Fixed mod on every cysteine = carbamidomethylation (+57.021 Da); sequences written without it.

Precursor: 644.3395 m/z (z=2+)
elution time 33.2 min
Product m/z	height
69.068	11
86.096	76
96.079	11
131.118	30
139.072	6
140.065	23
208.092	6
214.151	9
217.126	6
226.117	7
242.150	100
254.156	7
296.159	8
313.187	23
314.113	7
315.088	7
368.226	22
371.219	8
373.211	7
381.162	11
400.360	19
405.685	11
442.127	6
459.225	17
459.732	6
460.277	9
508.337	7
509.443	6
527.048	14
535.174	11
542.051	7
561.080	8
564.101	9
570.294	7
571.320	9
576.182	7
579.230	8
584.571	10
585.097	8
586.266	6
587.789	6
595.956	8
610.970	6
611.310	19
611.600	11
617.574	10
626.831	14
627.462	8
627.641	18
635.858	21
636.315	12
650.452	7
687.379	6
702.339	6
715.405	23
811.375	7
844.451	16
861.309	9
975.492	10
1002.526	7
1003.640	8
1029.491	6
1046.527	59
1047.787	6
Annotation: 715.405 y_6, 844.451 y_7, 975.492 y_8, 1046.527 y_9, 242.150 b_2, 313.187 b_3, 1029.491 y_9-17, 296.159 b_3-17, 811.375 b_7-18, 86.096 imm L/I
Best candidate: LQAMEQQAQLK
Confidence in the match: very high
PTMs: none
Molecular formula: C54H94N16O18S
Calculated mass: 1286.6653 Da
Precursor mass error: -0.6 ppm
Cleavages seen: 4 of 10
Neutral mass: 1286.664 Da
Residues whose order the peaks leave open: L1-Q2, Q6-K11

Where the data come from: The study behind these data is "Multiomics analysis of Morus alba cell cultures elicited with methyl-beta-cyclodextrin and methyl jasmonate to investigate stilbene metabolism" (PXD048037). In terms of species, the sample is from Morus alba. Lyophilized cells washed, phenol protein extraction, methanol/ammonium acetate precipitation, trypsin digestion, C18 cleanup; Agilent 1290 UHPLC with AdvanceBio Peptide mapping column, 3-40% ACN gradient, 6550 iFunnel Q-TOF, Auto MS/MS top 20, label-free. Conditions of this sample: material: suspension culture cells; extract: total protein, phenol extraction, tryptic digest. Proteins were proteolysed with trypsin. Which instrument and fragmentation? 6550 iFunnel Q-TOF LC/MS and CID.